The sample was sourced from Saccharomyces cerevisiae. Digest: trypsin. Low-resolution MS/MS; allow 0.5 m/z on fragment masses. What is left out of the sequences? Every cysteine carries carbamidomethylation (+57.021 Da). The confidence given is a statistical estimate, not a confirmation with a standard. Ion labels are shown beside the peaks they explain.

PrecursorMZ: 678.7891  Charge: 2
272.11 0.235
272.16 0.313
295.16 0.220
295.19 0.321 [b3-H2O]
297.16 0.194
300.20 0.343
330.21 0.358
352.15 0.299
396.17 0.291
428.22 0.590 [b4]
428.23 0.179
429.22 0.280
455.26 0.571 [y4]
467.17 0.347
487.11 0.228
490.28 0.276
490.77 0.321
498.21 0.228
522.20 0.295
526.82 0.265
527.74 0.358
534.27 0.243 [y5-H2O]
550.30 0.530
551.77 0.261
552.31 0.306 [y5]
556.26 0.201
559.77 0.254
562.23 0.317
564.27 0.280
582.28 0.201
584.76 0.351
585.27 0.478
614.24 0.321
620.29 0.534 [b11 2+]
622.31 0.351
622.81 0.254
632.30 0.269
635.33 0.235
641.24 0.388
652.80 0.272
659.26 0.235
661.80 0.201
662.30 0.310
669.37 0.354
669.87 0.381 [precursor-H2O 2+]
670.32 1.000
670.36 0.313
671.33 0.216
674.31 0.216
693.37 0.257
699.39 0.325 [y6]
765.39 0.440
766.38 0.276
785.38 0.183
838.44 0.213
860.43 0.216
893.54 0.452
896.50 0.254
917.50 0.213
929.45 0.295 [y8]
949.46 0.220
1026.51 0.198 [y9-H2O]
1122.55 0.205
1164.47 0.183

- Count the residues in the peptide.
  It contains 12 residues.

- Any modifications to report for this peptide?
  No modification to report.

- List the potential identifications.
  * NPTDDDFPHEAV - secure, 99%

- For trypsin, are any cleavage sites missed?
  Zero missed sites.

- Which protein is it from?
  Golgi apparatus membrane protein TVP18 (TVP18, Q04767), residues 151 to 162.

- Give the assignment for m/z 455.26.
  Peak m/z 455.26 -> y4: the last 4 residues (HEAV), charge 1+.